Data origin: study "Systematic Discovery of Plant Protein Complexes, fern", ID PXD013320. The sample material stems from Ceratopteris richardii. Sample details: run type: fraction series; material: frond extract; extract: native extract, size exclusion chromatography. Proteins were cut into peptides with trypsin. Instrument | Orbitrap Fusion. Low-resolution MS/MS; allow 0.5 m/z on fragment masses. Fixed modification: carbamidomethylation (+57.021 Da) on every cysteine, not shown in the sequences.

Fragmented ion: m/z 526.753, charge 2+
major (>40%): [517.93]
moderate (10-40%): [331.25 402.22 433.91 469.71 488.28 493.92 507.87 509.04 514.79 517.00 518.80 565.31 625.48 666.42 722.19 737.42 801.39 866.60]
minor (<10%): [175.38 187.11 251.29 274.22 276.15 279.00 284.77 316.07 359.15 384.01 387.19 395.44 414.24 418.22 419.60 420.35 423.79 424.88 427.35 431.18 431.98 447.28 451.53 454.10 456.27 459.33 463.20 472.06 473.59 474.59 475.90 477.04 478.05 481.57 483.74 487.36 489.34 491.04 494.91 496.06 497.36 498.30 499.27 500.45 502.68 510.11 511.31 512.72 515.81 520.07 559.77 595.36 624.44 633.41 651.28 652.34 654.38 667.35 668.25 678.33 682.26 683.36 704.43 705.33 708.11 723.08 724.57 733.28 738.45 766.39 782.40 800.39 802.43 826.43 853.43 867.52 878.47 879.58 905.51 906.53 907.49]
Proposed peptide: GEEATYAGVR, almost certain
Modified residues: none
Elemental formula: C44H69N13O17
Theoretical neutral mass: 1051.4934 Da
Explained intensity: 43%
Cleavages seen: 8 of 9
Stretches of unproven order: G1-E2
Peak labels: [(274.22, "y2"), (331.25, "y3"), (402.22, "y4"), (565.31, "y5"), (666.42, "y6"), (737.42, "y7"), (866.60, "y8"), (433.91, "y8^2"), (187.11, "b2"), (316.07, "b3"), (387.19, "b4"), (488.28, "b5"), (651.28, "b6"), (722.19, "b7"), (878.47, "b9"), (359.15, "a4"), (517.93, "parent-H2O^2"), (489.34, "b5 iso1"), (652.34, "b6 iso1"), (667.35, "y6 iso1"), (723.08, "b7 iso1"), (738.45, "y7 iso1"), (867.52, "y8 iso1"), (879.58, "b9 iso1")]